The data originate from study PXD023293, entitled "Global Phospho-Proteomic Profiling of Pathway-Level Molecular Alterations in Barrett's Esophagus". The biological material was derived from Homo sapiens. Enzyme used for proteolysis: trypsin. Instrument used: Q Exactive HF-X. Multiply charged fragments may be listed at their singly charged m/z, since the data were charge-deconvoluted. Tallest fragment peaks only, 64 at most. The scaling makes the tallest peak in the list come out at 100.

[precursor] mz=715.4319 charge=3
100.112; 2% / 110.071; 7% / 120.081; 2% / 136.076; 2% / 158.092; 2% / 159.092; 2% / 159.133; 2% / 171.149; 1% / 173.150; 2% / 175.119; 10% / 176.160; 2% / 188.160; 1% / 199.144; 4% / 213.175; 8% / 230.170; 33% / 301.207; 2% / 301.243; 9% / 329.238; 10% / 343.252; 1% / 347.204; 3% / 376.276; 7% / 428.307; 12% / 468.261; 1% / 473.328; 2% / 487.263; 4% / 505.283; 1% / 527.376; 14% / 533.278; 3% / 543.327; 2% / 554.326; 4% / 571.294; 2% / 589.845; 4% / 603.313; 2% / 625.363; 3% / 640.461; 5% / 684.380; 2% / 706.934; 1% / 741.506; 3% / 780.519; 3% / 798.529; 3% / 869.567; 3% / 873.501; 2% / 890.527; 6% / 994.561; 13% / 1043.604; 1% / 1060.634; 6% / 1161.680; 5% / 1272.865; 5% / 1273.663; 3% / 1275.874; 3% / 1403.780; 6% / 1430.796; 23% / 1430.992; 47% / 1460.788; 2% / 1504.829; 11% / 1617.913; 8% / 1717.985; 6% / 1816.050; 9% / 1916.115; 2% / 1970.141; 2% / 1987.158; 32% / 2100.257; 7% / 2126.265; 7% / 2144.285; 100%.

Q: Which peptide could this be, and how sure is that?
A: [TMT6plex]-VVVITGANTGIGK[TMT6plex]ETAR
Confidence: 99%

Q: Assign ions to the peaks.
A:
- y1-NH3, 158.092
- y1, 175.119
- tag ion, 230.170
- a1, 301.243
- b1, 329.238
- y3, 347.204
- b2, 428.307
- b3, 527.376
- b4, 640.461
- b5, 741.506
- b6-H2O, 780.519
- b6, 798.529
- b7, 869.567
- y6-NH3, 873.501
- y6, 890.527
- y8-NH3, 1043.604
- y8, 1060.634
- y9, 1161.680
- y12, 1403.780
- y13, 1504.829
- y14, 1617.913
- y16, 1816.050
- precursor, 2144.285

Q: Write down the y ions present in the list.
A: y1, y3, y6, y8, y9, y12, y13, y14 and y16.